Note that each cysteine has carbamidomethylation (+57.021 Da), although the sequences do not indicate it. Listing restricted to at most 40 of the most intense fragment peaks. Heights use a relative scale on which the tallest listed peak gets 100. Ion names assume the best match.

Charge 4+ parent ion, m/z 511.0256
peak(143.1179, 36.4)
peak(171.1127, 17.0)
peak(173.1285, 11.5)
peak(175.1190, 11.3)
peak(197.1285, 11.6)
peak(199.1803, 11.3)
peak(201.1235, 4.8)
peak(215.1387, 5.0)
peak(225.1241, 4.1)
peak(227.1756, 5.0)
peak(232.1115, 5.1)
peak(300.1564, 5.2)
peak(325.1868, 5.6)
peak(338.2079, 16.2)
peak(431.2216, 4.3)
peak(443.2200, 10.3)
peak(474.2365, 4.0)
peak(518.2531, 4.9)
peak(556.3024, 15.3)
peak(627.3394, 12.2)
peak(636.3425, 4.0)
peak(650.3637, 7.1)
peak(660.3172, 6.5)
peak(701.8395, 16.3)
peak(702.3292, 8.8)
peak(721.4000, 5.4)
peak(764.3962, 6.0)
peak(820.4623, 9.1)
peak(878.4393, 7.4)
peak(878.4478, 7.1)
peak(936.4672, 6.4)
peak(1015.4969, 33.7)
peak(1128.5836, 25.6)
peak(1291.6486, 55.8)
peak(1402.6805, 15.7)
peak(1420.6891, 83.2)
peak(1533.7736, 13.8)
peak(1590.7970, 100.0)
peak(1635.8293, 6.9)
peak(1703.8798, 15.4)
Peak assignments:
m/z 175.1190: y1
m/z 443.2200: y3
m/z 556.3024: y4
m/z 627.3394: y5
m/z 764.3962: y6
m/z 878.4393: y7
m/z 1015.4969: y8
m/z 1128.5836: y9
m/z 1291.6486: y10
m/z 431.2216: y10 3+
m/z 1420.6891: y11
m/z 474.2365: y11 3+
m/z 1533.7736: y12
m/z 1590.7970: y13
m/z 1703.8798: y14
m/z 225.1241: b2
m/z 338.2079: b3
m/z 1402.6805: y11-H2O
m/z 701.8395: y11-H2O 2+
m/z 702.3292: y11-NH3 2+
m/z 197.1285: a2
m/z 143.1179: internal-LG-CO
m/z 171.1127: internal-LG
m/z 199.1803: internal-LL-CO
m/z 227.1756: internal-LL
m/z 300.1564: internal-GLE
Best hit: (pyro)-QLLLGLEYLHNHAIMHR
Estimated probability: 99%
Molecular formula: C93H145N27O23S
Calculated mass: 2040.0727 Da
Share of listed intensity explained: 86%
Observed mass: 2040.073 Da
Order taken from the database: Q1-L2, M15-H16

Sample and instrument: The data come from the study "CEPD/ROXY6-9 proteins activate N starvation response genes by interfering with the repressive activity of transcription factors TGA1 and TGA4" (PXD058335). Sample organism: Arabidopsis thaliana. Roots labeled with 150 µM biotin for 1 h; streptavidin bead enrichment of biotinylated proteins, SDS-PAGE in-gel trypsin digest, C18 StageTip cleanup; nanoLC-MS/MS on Q Exactive HF, DDA top10 HCD. Conditions of this sample: strain: Col-0; material: root; treatment: biotin 150 µM, 1 h; extract: streptavidin pull-down of biotinylated proteins. Digested with trypsin. The instrument used was Q Exactive HF. Processing: isotope clusters collapsed and converted to charge 1; other peaks left as measured.